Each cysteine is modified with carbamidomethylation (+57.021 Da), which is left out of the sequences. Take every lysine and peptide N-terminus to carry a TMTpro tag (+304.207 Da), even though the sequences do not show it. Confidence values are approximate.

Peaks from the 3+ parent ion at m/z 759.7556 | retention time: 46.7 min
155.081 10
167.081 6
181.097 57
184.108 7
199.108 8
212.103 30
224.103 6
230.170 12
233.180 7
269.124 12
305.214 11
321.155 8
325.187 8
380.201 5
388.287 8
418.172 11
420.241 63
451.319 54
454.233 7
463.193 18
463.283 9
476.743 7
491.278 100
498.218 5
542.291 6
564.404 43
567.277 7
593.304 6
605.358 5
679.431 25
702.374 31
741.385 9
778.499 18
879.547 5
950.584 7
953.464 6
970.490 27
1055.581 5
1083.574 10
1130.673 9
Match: DAPNGPNLPM[Oxidation]ATVDIK
Posterior probability: 90%
Theoretical neutral mass: 2276.2332 Da
Explained intensity: 73%
Bond coverage: 11 of 15
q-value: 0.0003
What each peak is: internal GP = 155.081, internal PN-CO = 184.108, internal PN = 212.103, internal PNG = 269.124, intact tag = 305.214, internal PNL = 325.187, b1 = 420.241, y1 = 451.319, a2 = 463.283, b2 = 491.278, y2 = 564.404, internal PNGPNL = 593.304, y3 = 679.431, b4 = 702.374, b5-H2O = 741.385, y4 = 778.499, y5 = 879.547, y6 = 950.584, b7-NH3 = 953.464, b7 = 970.490, a8 = 1055.581, b8 = 1083.574, y8-CH4SO = 1130.673

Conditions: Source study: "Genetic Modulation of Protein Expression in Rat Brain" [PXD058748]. In terms of species, the sample is from Rattus norvegicus. Sample conditions: material: whole brain. The peptides result from digestion with trypsin. Peptides were fragmented with HCD and the spectra were recorded on Orbitrap Fusion.